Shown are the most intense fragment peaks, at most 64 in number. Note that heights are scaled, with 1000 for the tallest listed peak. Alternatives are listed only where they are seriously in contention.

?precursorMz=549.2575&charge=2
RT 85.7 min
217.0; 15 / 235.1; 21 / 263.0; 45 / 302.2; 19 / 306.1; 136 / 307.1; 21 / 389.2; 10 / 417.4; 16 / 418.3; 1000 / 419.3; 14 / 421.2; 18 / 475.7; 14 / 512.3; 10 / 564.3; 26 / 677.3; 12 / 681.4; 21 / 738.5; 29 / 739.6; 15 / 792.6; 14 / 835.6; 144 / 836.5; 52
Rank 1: FDPGFIDMR (prob. 0.99)
Elemental formula: C50H72N12O14S
Calculated mass: 1096.5012 Da
Cleavages seen: 5 of 8
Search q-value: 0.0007
Order not fixed by the main ion series: F1-D2, I6-D7, M8-R9
Assigned peaks:
- 235.1: a2
- 263.0: b2
- 306.1: y2
- 418.3: y7++
- 564.3: b5
- 681.4: y5
- 738.5: y6
- 739.6: y6 M+1
- 835.6: y7
- 836.5: y7 M+1

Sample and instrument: Organisms in this study: Triticum aestivum and [Pennisetum] glaucum subsp. monodii. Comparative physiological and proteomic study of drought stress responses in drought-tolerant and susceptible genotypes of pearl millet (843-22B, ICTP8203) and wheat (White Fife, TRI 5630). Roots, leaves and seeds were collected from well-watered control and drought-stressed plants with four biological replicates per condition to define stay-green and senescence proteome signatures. The sample: extract: total protein, SDS-PAGE pre-fractionated, in-gel tryptic digest. Enzyme used for proteolysis: trypsin. The mass spectrometer used was LTQ Orbitrap Elite, with CID as the fragmentation method. Fragment m/z values are accurate only to about 0.5.